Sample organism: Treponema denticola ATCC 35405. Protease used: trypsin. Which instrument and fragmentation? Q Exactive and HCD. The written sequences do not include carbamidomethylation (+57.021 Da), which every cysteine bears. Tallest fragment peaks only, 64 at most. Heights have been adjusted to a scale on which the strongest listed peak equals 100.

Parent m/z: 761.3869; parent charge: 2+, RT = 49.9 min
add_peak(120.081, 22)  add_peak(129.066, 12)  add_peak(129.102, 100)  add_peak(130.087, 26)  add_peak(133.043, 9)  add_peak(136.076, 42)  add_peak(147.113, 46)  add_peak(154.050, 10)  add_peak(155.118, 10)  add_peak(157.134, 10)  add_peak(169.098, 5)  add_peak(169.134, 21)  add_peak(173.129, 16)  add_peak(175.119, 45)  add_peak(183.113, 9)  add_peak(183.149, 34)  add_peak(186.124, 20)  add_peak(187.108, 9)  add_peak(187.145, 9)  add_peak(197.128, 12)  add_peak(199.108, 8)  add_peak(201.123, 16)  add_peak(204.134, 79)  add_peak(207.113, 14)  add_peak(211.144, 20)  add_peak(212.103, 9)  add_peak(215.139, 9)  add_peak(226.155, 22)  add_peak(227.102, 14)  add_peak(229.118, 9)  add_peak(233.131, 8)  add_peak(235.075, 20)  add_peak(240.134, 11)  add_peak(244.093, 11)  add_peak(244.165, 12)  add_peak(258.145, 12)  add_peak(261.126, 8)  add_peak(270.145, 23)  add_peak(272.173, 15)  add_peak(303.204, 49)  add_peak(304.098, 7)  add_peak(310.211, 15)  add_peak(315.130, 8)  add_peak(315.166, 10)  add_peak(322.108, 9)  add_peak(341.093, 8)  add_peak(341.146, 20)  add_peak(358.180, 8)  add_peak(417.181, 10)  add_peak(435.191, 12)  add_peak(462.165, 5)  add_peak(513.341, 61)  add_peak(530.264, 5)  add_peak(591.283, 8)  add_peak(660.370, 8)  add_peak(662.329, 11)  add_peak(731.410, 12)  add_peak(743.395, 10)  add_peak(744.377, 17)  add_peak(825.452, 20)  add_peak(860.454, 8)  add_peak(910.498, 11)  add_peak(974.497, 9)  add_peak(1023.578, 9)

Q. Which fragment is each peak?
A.
- y1+ +K, 147.11
- y2+ +G, 204.13
- y3+ +V, 303.20
- y5+ +PI, 513.34
- y6+ +M[Oxidation], 660.37
- y7+ +A, 731.41
- y8+ +E, 860.45
- y9+ +N, 974.50
- b2+ +LS, 201.12
- b4+ +SM[Oxidation], 435.19
- y1-H2O+, 129.10
- y1-NH3+, 130.09
- y2-H2O+, 186.12
- y2-NH3+, 187.11
- y9-CH4SO+, 910.50
- y10-CH4SO+, 1023.58
- b2-H2O+, 183.11
- b3-H2O+, 270.15
- b4-H2O+, 417.18
- b5-H2O+, 530.26
- a2+, 173.13
- internal-SSM[Oxidation]-H2O, 304.10
- internal-PIV, 310.21
- internal-NEA, 315.13
- internal-SSM[Oxidation], 322.11
- internal-M[Oxidation]PI, 358.18
- internal-NEAM[Oxidation], 462.17

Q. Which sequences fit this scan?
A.
* LSSM[Oxidation]LNEAM[Oxidation]PIVGK 99%

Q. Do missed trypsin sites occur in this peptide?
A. The peptide contains none.

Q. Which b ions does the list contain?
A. b2 and b4.